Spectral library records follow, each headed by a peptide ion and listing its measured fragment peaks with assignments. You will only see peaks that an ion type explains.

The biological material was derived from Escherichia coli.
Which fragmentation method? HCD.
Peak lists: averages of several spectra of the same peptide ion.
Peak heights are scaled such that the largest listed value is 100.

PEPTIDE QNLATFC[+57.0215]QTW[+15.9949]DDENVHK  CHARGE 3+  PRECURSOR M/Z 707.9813
MZ: 101.0713; int: 48.5; annotation: a1 / MZ: 110.0716; int: 65.2; annotation: imm. H / MZ: 120.0810; int: 100.0; annotation: imm. F / MZ: 129.1024; int: 39.9; annotation: y1-H2O
MZ: 130.0863; int: 27.9; annotation: y1-NH3 / MZ: 133.0431; int: 78.6; annotation: imm. C(cam) / MZ: 147.1128; int: 46.6; annotation: y1 / MZ: 173.0921; int: 14.3; annotation: int AT
MZ: 200.1393; int: 18.6; annotation: int NL-CO / MZ: 221.1283; int: 35.9; annotation: int TF-CO / MZ: 225.0981; int: 37.7; annotation: b2-H2O / MZ: 226.0821; int: 47.4; annotation: b2-NH3
MZ: 228.1342; int: 18.9; annotation: int NL / MZ: 243.1089; int: 57.2; annotation: b2 / MZ: 249.1231; int: 14.7; annotation: int TF / MZ: 266.1612; int: 50.0; annotation: y2-H2O
MZ: 284.1717; int: 97.9; annotation: y2 / MZ: 289.0964; int: 50.1; annotation: int C[+57.0215]Q / MZ: 308.1058; int: 26.7; annotation: int FC[+57.0215] / MZ: 338.1817; int: 29.5; annotation: b3-H2O
MZ: 339.1658; int: 90.0; annotation: b3-NH3 / MZ: 356.1931; int: 27.7; annotation: b3 / MZ: 383.2406; int: 16.1; annotation: y3 / MZ: 390.1431; int: 17.5; annotation: int C[+57.0215]QT
MZ: 409.2202; int: 27.9; annotation: b4-H2O / MZ: 410.2036; int: 24.0; annotation: b4-NH3 / MZ: 497.2832; int: 25.3; annotation: y4 / MZ: 510.2676; int: 28.8; annotation: b5-H2O
MZ: 511.2555; int: 18.8; annotation: b5-NH3 / MZ: 520.7254; int: 40.2; annotation: y8-H2O^2 / MZ: 528.2768; int: 15.6; annotation: b5 / MZ: 626.3297; int: 29.2; annotation: y5
MZ: 635.7723; int: 14.1; annotation: y10-NH3^2 / MZ: 657.3362; int: 32.6; annotation: b6-H2O / MZ: 658.3312; int: 18.4; annotation: b6-H2O+i / MZ: 715.7893; int: 14.3; annotation: y11-NH3^2
MZ: 724.3008; int: 22.4; annotation: y11^2 / MZ: 741.3538; int: 45.7; annotation: y6 / MZ: 817.3637; int: 17.6; annotation: b7-H2O / MZ: 838.3711; int: 14.3; annotation: y7-H2O
MZ: 839.3581; int: 16.5; annotation: y7-NH3 / MZ: 856.3787; int: 89.8; annotation: y7 / MZ: 945.4248; int: 15.4; annotation: b8-H2O / MZ: 1040.4415; int: 47.1; annotation: y8-H2O
MZ: 1058.4536; int: 55.9; annotation: y8 / MZ: 1141.4856; int: 14.7; annotation: y9-H2O / MZ: 1159.5021; int: 65.0; annotation: y9 / MZ: 1270.5323; int: 24.4; annotation: y10-NH3
Confidence in the match: high

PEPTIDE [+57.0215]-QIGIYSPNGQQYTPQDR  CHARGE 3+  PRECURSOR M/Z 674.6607
MZ: 143.1195; int: 10.6; annotation: int IG-CO / MZ: 158.0935; int: 12.8; annotation: a1 / MZ: 171.1140; int: 4.1; annotation: int IG / MZ: 175.1206; int: 43.1; annotation: y1
MZ: 186.0889; int: 8.5; annotation: b1 / MZ: 212.1048; int: 24.0; annotation: int PN / MZ: 226.1209; int: 9.3; annotation: int PQ / MZ: 251.1066; int: 5.7; annotation: int YS
MZ: 269.1261; int: 28.7; annotation: int PNG / MZ: 271.1787; int: 27.5; annotation: a2 / MZ: 282.1468; int: 23.7; annotation: b2-NH3 / MZ: 290.1487; int: 8.6; annotation: y2
MZ: 299.1742; int: 7.1; annotation: b2 / MZ: 338.1838; int: 4.0; annotation: b3-H2O / MZ: 339.1692; int: 93.2; annotation: b3-NH3 / MZ: 341.1465; int: 6.2; annotation: int PQD
MZ: 356.1987; int: 5.2; annotation: b3 / MZ: 397.1871; int: 12.3; annotation: int PNGQ / MZ: 418.2098; int: 5.6; annotation: y3 / MZ: 421.2117; int: 4.7; annotation: int GIYS
MZ: 451.2715; int: 5.5; annotation: b4-H2O / MZ: 452.2543; int: 34.6; annotation: b4-NH3 / MZ: 469.2806; int: 8.3; annotation: b4 / MZ: 498.2349; int: 12.7; annotation: y4-NH3
MZ: 515.2612; int: 100.0; annotation: y4 / MZ: 525.2490; int: 4.0; annotation: int PNGQQ / MZ: 614.3332; int: 6.5; annotation: b5-H2O / MZ: 615.3210; int: 10.9; annotation: b5-NH3
MZ: 616.3110; int: 57.2; annotation: y5 / MZ: 632.3444; int: 6.5; annotation: b5 / MZ: 701.3695; int: 20.2; annotation: b6-H2O / MZ: 719.3789; int: 6.7; annotation: b6
MZ: 761.3594; int: 6.9; annotation: y6-H2O / MZ: 779.3753; int: 75.7; annotation: y6 / MZ: 890.4070; int: 13.0; annotation: y7-NH3 / MZ: 907.4344; int: 42.1; annotation: y7
MZ: 1035.4904; int: 5.5; annotation: y8 / MZ: 1092.5135; int: 8.2; annotation: y9
Confidence in the match: high

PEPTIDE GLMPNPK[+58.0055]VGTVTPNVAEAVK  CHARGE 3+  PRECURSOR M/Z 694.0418
MZ: 143.1187; int: 39.6; annotation: a2 / MZ: 147.1136; int: 14.6; annotation: y1 / MZ: 311.1710; int: 10.9; annotation: int PNV / MZ: 317.2184; int: 10.1; annotation: y3
MZ: 414.2351; int: 39.9; annotation: y8^2 / MZ: 446.2613; int: 9.6; annotation: y4 / MZ: 464.7586; int: 11.1; annotation: y9^2 / MZ: 497.2671; int: 10.8; annotation: int NPK[+58.0055]V
MZ: 511.2489; int: 7.9; annotation: int PNVAE / MZ: 517.2988; int: 18.9; annotation: y5 / MZ: 582.2862; int: 12.7; annotation: int PNVAEA / MZ: 616.3686; int: 11.2; annotation: y6
MZ: 730.4085; int: 32.0; annotation: y7 / MZ: 827.4618; int: 100.0; annotation: y8 / MZ: 928.5090; int: 36.5; annotation: y9 / MZ: 1027.5781; int: 9.8; annotation: y10
MZ: 1185.6479; int: 41.7; annotation: y12 / MZ: 1284.7164; int: 22.5; annotation: y13
Confidence in the match: high

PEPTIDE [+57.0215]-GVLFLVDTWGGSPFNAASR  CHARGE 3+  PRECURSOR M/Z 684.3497
MZ: 159.0929; int: 52.6; annotation: imm. W / MZ: 175.1208; int: 11.2; annotation: y1 / MZ: 185.1667; int: 7.1; annotation: int VL-CO / MZ: 186.1254; int: 100.0; annotation: a2
MZ: 187.1096; int: 4.0; annotation: int VD-CO / MZ: 213.1619; int: 6.5; annotation: int VL / MZ: 214.1205; int: 58.4; annotation: b2 / MZ: 215.1041; int: 7.3; annotation: int VD
MZ: 217.0846; int: 5.6; annotation: int DT / MZ: 233.1669; int: 13.6; annotation: int LF-CO / MZ: 245.1289; int: 6.1; annotation: y2-NH3 / MZ: 261.1621; int: 25.6; annotation: int LF
MZ: 262.1551; int: 4.7; annotation: y2 / MZ: 288.1378; int: 4.4; annotation: int TW / MZ: 327.2052; int: 38.4; annotation: b3 / MZ: 328.1909; int: 7.1; annotation: int LVD
MZ: 333.1910; int: 6.5; annotation: y3 / MZ: 374.2468; int: 10.4; annotation: int LFL / MZ: 381.7011; int: 7.7; annotation: y7^2 / MZ: 404.2294; int: 7.8; annotation: y4
MZ: 474.2754; int: 22.8; annotation: b4 / MZ: 475.2711; int: 6.2; annotation: b4+i / MZ: 518.2742; int: 20.0; annotation: y5 / MZ: 587.3631; int: 12.9; annotation: b5
MZ: 665.3420; int: 14.7; annotation: y6 / MZ: 686.4297; int: 5.6; annotation: b6 / MZ: 762.3961; int: 65.9; annotation: y7 / MZ: 849.4274; int: 8.8; annotation: y8
MZ: 906.4495; int: 21.2; annotation: y9 / MZ: 945.4606; int: 8.1; annotation: y10-H2O / MZ: 963.4726; int: 59.2; annotation: y10 / MZ: 1149.5598; int: 10.6; annotation: y11
MZ: 1365.6342; int: 6.6; annotation: y13
Confidence in the match: high